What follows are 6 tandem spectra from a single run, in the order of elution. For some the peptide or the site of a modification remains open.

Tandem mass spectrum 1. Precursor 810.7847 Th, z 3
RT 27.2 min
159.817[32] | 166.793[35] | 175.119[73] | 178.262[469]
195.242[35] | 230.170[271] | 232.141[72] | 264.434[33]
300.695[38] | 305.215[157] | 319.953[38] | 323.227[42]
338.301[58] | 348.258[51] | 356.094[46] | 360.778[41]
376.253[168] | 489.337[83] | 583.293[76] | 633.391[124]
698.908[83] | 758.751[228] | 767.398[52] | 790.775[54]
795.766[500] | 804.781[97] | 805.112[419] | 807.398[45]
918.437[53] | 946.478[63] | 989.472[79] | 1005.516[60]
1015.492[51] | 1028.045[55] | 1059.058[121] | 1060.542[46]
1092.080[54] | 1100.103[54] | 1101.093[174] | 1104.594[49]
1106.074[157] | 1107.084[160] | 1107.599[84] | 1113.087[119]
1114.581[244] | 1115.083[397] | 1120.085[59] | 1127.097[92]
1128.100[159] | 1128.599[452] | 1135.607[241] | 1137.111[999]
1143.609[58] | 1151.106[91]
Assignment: [TMTpro]-ALSK[TMTpro]QEMASASSSQR[Dimethyl]GR
Est. probability: 0.35
Alternative assignments: other (0.65)
Labelled peaks: y1 175.12; y2 232.14; y11^2 583.29; y16^2 1028.05; b1 376.25; b2 489.34; b6^2 633.39; b7^2 698.91; b15^2 1100.10; y9-NH3 946.48; a1 348.26; parent-H2O^3 804.78; parent-NH3^3 805.11; tag ion 305.22

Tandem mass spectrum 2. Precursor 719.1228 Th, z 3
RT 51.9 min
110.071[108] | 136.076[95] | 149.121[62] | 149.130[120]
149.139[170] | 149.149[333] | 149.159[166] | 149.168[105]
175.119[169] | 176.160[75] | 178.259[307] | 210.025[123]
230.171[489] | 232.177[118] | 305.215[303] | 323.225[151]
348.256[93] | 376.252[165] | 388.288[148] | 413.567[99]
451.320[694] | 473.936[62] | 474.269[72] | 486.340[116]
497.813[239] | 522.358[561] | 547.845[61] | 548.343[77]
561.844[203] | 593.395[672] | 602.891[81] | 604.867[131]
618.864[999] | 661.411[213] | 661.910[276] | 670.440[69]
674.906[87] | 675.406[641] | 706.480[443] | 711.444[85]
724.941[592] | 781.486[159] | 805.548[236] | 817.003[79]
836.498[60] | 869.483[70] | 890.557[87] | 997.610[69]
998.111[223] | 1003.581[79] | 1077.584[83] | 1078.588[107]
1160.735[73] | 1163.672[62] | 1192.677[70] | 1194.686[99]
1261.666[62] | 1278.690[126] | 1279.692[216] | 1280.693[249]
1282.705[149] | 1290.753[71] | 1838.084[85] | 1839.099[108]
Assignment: [TMTpro]-AAK[TMTpro]DGANIVIAAK[TMTpro] isolated at M+1
Est. probability: 0.99
Formula: C78[13C]21H171N19[15N]6O26
Calculated monoisotopic mass: 2153.3354 Da
Cleavages seen: 9 of 12
Labelled peaks: y1 451.32; y2 522.36; y3 593.40; y4 706.48; y5 805.55; y9 1160.74; b1 376.25; b4^2 497.81; b6^2 561.84; b7^2 618.86; b8^2 675.41; b9^2 724.94; b10^2 781.49; b11^2 817.00; a1 348.26; tag ion 305.22

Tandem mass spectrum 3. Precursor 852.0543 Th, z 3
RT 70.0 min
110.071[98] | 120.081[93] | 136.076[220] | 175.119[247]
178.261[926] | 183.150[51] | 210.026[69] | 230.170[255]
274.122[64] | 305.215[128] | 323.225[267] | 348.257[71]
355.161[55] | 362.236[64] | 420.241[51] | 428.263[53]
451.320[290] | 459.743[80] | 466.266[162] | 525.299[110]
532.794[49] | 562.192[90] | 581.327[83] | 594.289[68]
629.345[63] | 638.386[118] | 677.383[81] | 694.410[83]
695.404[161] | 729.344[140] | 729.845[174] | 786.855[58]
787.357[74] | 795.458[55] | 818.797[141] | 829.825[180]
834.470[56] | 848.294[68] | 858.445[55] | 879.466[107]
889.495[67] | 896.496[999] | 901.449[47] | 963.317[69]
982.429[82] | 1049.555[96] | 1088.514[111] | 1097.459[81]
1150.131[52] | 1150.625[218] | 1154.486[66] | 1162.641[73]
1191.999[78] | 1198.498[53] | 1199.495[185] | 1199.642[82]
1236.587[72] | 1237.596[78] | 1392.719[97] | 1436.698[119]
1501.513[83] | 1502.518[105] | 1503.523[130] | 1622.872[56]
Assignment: [TMTpro]-C[Carbamidomethyl]ELC[Carbamidomethyl]DDGYFGDPLGSNGPVR + a sodium ion in place of a proton (+21.982 Da) (site open)
Est. probability: 0.40
Alternative assignments: other (0.60)
Labelled peaks: y1 175.12; y4 428.26; y6 629.35; y9 896.50; y12 1237.60; y14^2 729.34; y15^2 786.86; b2 594.29; b5 982.43; b6 1097.46; b7 1154.49; y9-NH3 879.47; imm F 120.08; imm Y 136.08; tag ion 305.22; y14^2 iso1 729.85; y15^2 iso1 787.36

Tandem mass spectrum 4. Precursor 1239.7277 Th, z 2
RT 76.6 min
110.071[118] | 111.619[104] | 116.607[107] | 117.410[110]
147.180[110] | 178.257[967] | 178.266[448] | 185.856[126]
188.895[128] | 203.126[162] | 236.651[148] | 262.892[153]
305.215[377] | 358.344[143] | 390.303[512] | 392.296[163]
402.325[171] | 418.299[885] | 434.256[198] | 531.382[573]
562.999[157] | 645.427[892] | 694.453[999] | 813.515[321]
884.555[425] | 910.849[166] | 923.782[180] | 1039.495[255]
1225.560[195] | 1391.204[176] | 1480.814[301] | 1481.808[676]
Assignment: [TMTpro]-ILNPAAIPEGQFIDSRK[TMTpro] isolated at M+1
Est. probability: 0.90
Formula: C100[13C]14H187N25[15N]4O31
Calculated monoisotopic mass: 2476.4299 Da
Cleavages seen: 7 of 16
Labelled peaks: y3 694.45; y10 1480.81; b1 418.30; b2 531.38; b3 645.43; b5 813.52; b6 884.56; a1 390.30; tag ion 305.22; y10 iso1 1481.81

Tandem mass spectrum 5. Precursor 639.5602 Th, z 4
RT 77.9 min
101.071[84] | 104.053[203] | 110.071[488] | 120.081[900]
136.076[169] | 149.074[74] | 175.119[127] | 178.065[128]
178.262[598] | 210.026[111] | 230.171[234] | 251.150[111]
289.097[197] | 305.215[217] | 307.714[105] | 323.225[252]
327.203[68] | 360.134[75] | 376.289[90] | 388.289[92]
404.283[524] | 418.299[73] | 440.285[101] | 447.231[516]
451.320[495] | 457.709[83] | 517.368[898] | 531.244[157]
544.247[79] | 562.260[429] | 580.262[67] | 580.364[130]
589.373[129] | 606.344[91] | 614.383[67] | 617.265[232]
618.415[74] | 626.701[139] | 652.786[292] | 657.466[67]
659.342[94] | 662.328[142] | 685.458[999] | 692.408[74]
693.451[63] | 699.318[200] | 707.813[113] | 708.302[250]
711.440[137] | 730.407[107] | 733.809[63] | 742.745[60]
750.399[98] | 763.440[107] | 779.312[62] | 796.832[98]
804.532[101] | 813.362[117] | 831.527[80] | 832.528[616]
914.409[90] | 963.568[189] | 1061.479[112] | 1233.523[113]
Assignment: [TMTpro]-VIPAFMC[Carbamidomethyl]QAGDFTNHN[Deamidated]GTGGR
Est. probability: 0.99
Formula: C103[13C]7H168N30[15N]2O34S2
Calculated monoisotopic mass: 2554.2018 Da
Cleavages seen: 14 of 20
Labelled peaks: y1 175.12; y5 447.23; y6 562.26; y7 699.32; y8 813.36; y9 914.41; y9^2 457.71; y10 1061.48; y10^2 531.24; y12 1233.52; y12^2 617.27; y13^2 652.79; y15^2 796.83; b1 404.28; b2 517.37; b4 685.46; b5 832.53; b6 963.57; y6-H2O 544.25; y14-H2O^2 707.81; y14-NH3^2 708.30; a1 376.29; a4 657.47; a5 804.53; internal C[Carbamidomethyl]Q 289.10; internal C[Carbamidomethyl]QA 360.13; imm Q 101.07; imm M 104.05; imm H 110.07; imm F 120.08; tag ion 305.22

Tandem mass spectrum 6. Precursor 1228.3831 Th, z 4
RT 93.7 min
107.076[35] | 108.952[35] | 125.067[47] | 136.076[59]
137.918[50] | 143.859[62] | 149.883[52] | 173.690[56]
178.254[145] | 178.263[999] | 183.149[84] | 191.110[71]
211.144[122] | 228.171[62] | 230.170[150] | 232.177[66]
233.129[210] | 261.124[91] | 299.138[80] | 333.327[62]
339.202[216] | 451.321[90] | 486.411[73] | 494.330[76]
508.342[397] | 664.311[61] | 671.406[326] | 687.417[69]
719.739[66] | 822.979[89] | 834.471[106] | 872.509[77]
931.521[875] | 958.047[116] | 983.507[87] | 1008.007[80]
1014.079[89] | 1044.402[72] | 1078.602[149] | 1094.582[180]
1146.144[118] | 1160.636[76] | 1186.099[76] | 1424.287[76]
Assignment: [TMTpro]-DEDK[TMTpro]DK[TMTpro]VGNIEYFGM[Oxidation]GGYYGFPLQYYPYYGK[TMTpro] isolated at M+1
Est. probability: 0.80
Alternative assignments: [TMTpro]-DEDK[TMTpro]DK[TMTpro]VGNIEYFGMGGYYGFP[Oxidation]LQYYPYYGK[TMTpro] isolated at M+1 (0.10)
Labelled peaks, taking the likeliest candidate: y1 451.32; y2 508.34; y3 671.41; y4 834.47; y5 931.52; y6 1094.58; b3 664.31; b10^2 1014.08; b11^2 1078.60; internal PLQ 339.20; imm Y 136.08

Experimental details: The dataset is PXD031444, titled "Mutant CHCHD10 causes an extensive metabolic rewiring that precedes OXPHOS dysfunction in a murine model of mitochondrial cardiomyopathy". The sample was sourced from Mus musculus. Digested with trypsin. Mass spectrometer: Orbitrap Fusion Lumos. Fragmentation method: HCD.